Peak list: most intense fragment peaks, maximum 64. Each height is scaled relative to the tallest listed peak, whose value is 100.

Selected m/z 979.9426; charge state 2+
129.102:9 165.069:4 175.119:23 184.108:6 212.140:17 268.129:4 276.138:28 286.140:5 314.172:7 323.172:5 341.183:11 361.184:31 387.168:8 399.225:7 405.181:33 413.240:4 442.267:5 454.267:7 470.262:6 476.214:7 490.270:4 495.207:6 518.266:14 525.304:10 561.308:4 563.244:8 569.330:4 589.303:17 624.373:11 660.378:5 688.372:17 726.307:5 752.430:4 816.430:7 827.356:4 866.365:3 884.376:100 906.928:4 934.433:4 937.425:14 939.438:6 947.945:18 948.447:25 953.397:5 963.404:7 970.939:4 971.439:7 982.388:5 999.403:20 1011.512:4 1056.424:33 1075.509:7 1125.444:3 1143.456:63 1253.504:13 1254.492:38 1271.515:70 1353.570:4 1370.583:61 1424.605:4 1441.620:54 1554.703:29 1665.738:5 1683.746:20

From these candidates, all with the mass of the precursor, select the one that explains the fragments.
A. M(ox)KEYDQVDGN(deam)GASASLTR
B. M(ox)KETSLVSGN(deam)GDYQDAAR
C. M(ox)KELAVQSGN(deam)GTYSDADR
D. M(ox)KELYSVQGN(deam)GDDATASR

M(ox)KELAVQSGN(deam)GTYSDADR, listed as C.

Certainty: confident
Labelled peaks: 175.119 y1, 212.140 b2-64, 276.138 b2, 314.172 int ELA, 341.183 b3-64, 361.184 y3, 387.168 b3-18, 405.181 b3, 413.240 int ELAV, 442.267 int KELA, 454.267 b4-64, 476.214 y4, 490.270 a4, 518.266 b4, 525.304 b5-64, 561.308 a5, 563.244 y5, 589.303 b5, 624.373 b6-64, 660.378 a6, 688.372 b6, 726.307 y6, 752.430 b7-64, 816.430 b7, 827.356 y7, 866.365 y8-18, 884.376 y8, 947.945 precursor-64^2+, 948.447 precursor-64^2+ iso1, 970.939 precursor-18^2+, 971.439 precursor-17^2+, 999.403 y9, 1011.512 b10-64, 1056.424 y10, 1075.509 b10, 1125.444 y11-18, 1143.456 y11, 1253.504 y12-18, 1254.492 y12-17, 1271.515 y12, 1353.570 y13-17, 1370.583 y13, 1424.605 y14-17, 1441.620 y14, 1554.703 y15, 1665.738 y16-18, 1683.746 y16